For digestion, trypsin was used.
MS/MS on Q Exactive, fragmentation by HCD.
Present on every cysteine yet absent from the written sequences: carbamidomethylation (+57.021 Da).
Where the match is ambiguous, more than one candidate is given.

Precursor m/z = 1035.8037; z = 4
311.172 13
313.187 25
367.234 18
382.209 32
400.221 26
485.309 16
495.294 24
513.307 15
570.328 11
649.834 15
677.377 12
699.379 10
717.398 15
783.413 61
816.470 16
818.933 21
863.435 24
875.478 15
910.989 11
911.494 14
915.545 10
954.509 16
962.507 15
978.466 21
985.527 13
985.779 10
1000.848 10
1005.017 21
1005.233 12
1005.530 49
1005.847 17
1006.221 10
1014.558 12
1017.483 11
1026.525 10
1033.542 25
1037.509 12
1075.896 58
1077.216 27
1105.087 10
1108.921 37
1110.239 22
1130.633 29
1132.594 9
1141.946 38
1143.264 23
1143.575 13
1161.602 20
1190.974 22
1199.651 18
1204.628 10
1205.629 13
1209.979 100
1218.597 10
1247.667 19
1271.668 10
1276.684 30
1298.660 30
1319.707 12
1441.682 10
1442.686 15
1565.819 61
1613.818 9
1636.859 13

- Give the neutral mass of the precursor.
  4139.186 Da, obtained as 4 × (m/z − 1.00728).

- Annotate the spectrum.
    313.187 b3
  382.209 b4-H2O
  400.221 b4
  485.309 a5
  495.294 b5-H2O
  513.307 b5
  570.328 b6
  649.834 y12++
  677.377 y6
  699.379 y13++
  717.398 b7
  783.413 y15++
  816.470 b8
  818.933 y16++
  863.435 y8
  875.478 y17++
  910.989 y18++
  911.494 y18++ isotope
  915.545 b9
  954.509 y19++
  962.507 y9
  1005.017 y20++
  1033.542 y10
  1075.896 y31+++
  1105.087 y22++
  1108.921 y32+++
  1141.946 y33+++
  1143.575 y11-H2O
  1161.602 y11
  1209.979 y35+++
  1247.667 y36+++
  1276.684 y37+++
  1298.660 y12
  1565.819 y15
  1636.859 y16

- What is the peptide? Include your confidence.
  1. ALQSLGFVVPDGERFDTVTVTSALAPAVHQAVGEAGFNLR [0.90]

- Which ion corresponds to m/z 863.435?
  Assignment for m/z 863.435: y8, i.e. the last 8 residues (GEAGFNLR), charge 1+.

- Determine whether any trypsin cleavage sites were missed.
  After R14; 1 in total.